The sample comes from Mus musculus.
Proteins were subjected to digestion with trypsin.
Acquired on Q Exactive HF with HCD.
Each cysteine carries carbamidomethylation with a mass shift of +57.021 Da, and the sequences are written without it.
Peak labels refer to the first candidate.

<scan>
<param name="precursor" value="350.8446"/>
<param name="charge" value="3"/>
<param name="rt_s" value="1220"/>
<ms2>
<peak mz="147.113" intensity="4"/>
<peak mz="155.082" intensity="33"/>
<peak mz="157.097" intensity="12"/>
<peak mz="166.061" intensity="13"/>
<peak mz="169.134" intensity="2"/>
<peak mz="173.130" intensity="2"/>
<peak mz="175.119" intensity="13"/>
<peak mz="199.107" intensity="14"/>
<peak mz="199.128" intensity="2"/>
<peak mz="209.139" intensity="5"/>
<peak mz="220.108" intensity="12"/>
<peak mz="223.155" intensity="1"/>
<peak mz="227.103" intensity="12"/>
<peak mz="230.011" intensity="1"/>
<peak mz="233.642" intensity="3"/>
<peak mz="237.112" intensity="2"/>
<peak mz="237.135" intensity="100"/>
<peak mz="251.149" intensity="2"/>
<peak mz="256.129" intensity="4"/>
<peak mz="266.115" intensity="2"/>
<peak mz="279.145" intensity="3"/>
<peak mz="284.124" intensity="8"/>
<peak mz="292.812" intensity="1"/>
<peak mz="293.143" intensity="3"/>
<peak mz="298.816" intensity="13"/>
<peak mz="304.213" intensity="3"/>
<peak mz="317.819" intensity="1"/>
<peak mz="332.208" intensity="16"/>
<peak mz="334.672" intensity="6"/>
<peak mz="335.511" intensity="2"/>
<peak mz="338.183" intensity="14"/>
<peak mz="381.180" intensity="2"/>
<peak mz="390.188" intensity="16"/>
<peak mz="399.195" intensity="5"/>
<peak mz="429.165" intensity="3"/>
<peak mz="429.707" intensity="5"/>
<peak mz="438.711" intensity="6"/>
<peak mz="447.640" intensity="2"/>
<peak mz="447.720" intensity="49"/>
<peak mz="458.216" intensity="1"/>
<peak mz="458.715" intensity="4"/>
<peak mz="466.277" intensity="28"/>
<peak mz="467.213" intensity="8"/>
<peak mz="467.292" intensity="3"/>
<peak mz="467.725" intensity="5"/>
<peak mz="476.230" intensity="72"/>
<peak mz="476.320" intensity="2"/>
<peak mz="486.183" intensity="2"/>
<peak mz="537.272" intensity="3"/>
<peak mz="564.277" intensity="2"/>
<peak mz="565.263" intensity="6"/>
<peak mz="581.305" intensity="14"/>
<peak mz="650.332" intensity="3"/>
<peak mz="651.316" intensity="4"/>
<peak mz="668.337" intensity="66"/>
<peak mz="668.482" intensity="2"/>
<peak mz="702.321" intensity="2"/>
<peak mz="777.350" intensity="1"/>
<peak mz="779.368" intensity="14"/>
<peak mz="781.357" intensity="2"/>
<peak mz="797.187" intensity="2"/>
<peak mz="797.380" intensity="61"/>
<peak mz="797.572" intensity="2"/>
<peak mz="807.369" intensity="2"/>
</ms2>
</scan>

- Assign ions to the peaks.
  175.12	y1
338.18	y2
466.28	y3
233.64	y3++
581.31	y4
668.34	y5
334.67	y5++
797.38	y6
399.20	y6++
447.72	y7++
298.82	y7+++
476.23	y8++
157.10	b2
438.71	b8++
564.28	y4-NH3
650.33	y5-H2O
651.32	y5-NH3
779.37	y6-H2O
390.19	y6-H2O++
429.71	b8-H2O++
155.08	internal-GP
199.11	internal-PE-CO
227.10	internal-PE
266.12	internal-GPE-H2O
284.12	internal-GPE
429.17	internal-PESD

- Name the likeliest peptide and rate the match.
  VGPESDKYR (prob. 0.99)